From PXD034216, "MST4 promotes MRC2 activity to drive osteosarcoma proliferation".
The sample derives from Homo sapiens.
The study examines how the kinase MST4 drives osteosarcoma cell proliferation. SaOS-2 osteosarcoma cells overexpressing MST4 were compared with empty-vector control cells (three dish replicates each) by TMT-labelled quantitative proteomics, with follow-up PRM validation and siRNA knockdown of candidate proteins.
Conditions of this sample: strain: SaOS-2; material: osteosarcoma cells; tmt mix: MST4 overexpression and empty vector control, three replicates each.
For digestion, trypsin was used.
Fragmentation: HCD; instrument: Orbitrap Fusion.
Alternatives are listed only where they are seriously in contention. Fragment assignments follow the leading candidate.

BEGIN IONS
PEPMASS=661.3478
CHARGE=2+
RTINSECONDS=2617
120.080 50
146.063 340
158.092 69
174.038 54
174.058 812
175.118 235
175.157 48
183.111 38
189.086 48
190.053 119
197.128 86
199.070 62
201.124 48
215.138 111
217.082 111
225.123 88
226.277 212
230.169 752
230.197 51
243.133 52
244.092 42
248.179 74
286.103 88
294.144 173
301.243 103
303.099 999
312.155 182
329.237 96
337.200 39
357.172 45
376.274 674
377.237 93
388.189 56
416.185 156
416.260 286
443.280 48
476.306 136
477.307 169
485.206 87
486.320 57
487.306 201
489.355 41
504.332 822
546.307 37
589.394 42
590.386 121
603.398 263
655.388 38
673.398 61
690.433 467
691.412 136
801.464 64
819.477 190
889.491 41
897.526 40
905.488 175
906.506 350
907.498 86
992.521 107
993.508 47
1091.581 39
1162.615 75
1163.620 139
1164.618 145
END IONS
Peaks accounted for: a1 (146.063), b1 (174.058), internal-LS-H2O (183.111), internal-SE-CO (189.086), internal-SE-H2O (199.070), internal-LS (201.124), internal-EL-CO (215.138), internal-SE (217.082), internal-EL-H2O (225.123), whole tag (230.169), internal-EL (243.133), b2 (303.099), y1 (376.274), a3 (388.189), b3 (416.185), b4-H2O (485.206), y2-H2O (486.320), y2-NH3 (487.306), y2 (504.332), y3 (603.398), y4-NH3 (673.398), y4 (690.433), y5-H2O (801.464), y5 (819.477), y6 (906.506)
First choice: (+42.01)-MELSESVQK(+229.16)
How sure: very high
Not ruled out: none close
PTMs: acetylation on the N-terminus and a TMT 6/10/11-plex tag on K9 | Elemental formula: C53[13C]4H97N12[15N]O20S | Theoretical neutral mass: 1320.6798 Da | Share of listed intensity explained: 64% | Backbone bonds with an ion: 8 of 8 | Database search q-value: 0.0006 | Source protein: COMM domain-containing protein 3 (COMMD3, Q9UBI1) | Protein's organism: Homo sapiens | Measured neutral mass: 1320.681 Da